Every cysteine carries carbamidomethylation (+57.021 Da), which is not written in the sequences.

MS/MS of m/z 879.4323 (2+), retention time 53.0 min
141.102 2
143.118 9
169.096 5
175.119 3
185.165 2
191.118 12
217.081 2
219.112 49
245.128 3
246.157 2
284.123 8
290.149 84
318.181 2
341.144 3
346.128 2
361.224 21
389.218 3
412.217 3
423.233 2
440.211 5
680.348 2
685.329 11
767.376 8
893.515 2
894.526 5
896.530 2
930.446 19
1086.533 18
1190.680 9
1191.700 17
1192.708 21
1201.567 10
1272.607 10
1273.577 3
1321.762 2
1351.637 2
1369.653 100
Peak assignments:
141.102 internal PA-CO
169.096 internal PA
175.119 y1
191.118 a2
219.112 b2
284.123 internal PAD
290.149 b3
341.144 internal PADG
361.224 a4
389.218 b4
423.233 y3
440.211 internal PADGV
680.348 y5
685.329 y12 2+
767.376 y6
930.446 y7
1086.533 y9
1201.567 y10
1272.607 y11
1351.637 y12-H2O
1369.653 y12
Hits: {"FAAVPADGVYSAWFTR": "firm"}
Chemical formula: C84H116N20O22
Theoretical neutral mass: 1756.8573 Da
Precursor error: -4.1 ppm
Intensity explained: 81%
Bond coverage: 11 of 15
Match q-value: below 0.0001
Protein match: Riboflavin biosynthesis protein (RAM_32420, A0A9R0P275)
Location: 206-221
Taxon: Amycolatopsis mediterranei
Measured neutral mass: 1756.850 Da
Stretches of unproven order: F1-A2, G8-V9, A12-W13, F14-T15

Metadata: Sample: Amycolatopsis mediterranei S699. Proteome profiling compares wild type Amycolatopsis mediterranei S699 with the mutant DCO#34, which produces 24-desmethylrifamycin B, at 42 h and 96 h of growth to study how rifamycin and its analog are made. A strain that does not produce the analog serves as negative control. The sample: material: cells. Proteolytic enzyme: trypsin. For these measurements the instrument was Q Exactive.